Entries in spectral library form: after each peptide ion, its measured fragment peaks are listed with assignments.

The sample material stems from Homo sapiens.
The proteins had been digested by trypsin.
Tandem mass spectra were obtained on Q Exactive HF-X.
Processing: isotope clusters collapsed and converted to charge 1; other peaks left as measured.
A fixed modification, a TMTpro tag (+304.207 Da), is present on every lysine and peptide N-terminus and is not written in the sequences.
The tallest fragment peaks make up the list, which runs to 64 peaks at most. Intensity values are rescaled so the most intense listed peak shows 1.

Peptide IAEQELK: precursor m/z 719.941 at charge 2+
110.072 | 0.083; 136.076 | 0.033
173.150 | 0.035; 175.119 | 0.116
175.157 | 0.030; 179.170 | 0.032
201.087 | 0.026 "internal-AE"; 230.171 | 0.368
232.177 | 0.058; 233.180 | 0.125
240.098 | 0.028 "internal-EQ-H2O"; 248.194 | 0.040
258.108 | 0.034 "internal-EQ"; 300.447 | 0.026
304.230 | 0.041; 305.214 | 0.434 "whole tag"
323.225 | 0.113; 329.146 | 0.030 "internal-AEQ"
376.289 | 0.064; 388.289 | 0.084
390.304 | 0.348 "a(1)"; 404.284 | 0.090
406.264 | 0.025; 418.299 | 0.622 "b(1)"
451.321 | 0.517 "y(1)"; 458.189 | 0.035 "internal-AEQE"
489.337 | 0.245 "b(2)"; 564.406 | 0.281 "y(2)"
590.385 | 0.047 "a(3)"; 605.394 | 0.030
618.380 | 0.279 "b(3)"; 630.307 | 0.037
632.396 | 0.034; 635.406 | 0.041
675.437 | 0.043 "y(3)-H2O"; 693.449 | 0.160 "y(3)"
746.438 | 0.230 "b(4)"; 804.482 | 0.066 "y(4)-NH3"
821.508 | 0.165 "y(4)"; 847.487 | 0.092 "a(5)"
866.467 | 0.038; 875.482 | 0.438 "b(5)"
882.444 | 0.045; 932.539 | 0.030 "y(5)-H2O"
950.551 | 0.114 "y(5)"; 960.563 | 0.028
988.565 | 0.218 "b(6)"; 1006.575 | 0.031
1021.587 | 0.320 "y(6)"; 1034.565 | 0.036
1053.590 | 0.051; 1134.673 | 0.105
1148.569 | 0.077; 1153.584 | 0.047
1206.704 | 0.045; 1209.715 | 0.057
1260.721 | 0.098; 1265.736 | 0.161
1277.742 | 0.726; 1278.642 | 0.025
1283.758 | 1.000; 1310.709 | 0.058
1420.860 | 0.045; 1438.882 | 0.679 "p"
Probability: 0.99

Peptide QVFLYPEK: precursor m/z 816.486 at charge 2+
110.072 | 0.046; 120.081 | 0.044 "F immonium"
136.076 | 0.033 "Y immonium"; 156.077 | 0.021
173.150 | 0.018; 175.119 | 0.049
179.170 | 0.031; 219.149 | 0.023 "internal-VF-CO"
227.102 | 0.018 "internal-PE"; 230.170 | 0.208
232.177 | 0.060; 233.180 | 0.126
247.144 | 0.036 "internal-VF"; 248.194 | 0.029
261.160 | 0.020 "internal-FL"; 290.181 | 0.024
300.439 | 0.017; 300.452 | 0.017
305.214 | 0.236 "whole tag"; 322.241 | 0.049
323.225 | 0.027; 360.228 | 0.032 "internal-VFL"
375.203 | 0.019; 388.287 | 0.061
405.278 | 0.148 "a(1)"; 418.299 | 0.032
419.258 | 0.056; 420.243 | 0.019
432.271 | 0.021; 433.273 | 0.717 "b(1)"
448.253 | 0.022; 450.317 | 0.018
451.320 | 0.401 "y(1)"; 504.347 | 0.128 "a(2)"
516.280 | 0.024; 517.279 | 0.092
522.295 | 0.047; 532.342 | 0.435 "b(2)"
536.274 | 0.018; 566.326 | 0.021
580.364 | 0.068 "y(2)"; 611.353 | 0.055
651.416 | 0.129 "a(3)"; 677.416 | 1.000 "y(3)"
679.410 | 0.675 "b(3)"; 680.370 | 0.089
764.500 | 0.137 "a(4)"; 765.460 | 0.022
775.468 | 0.018 "b(4)-NH3"; 792.495 | 0.581 "b(4)"
793.451 | 0.039; 839.445 | 0.116
840.480 | 0.319 "y(4)"; 927.563 | 0.153 "a(5)"
952.528 | 0.018; 953.565 | 0.059 "y(5)"
955.559 | 0.276 "b(5)"; 1100.631 | 0.052 "y(6)"
1181.656 | 0.018 "b(7)"; 1199.702 | 0.021 "y(7)"
1471.836 | 0.097; 1473.839 | 0.024
1475.857 | 0.031; 1477.842 | 0.031
Probability: 0.99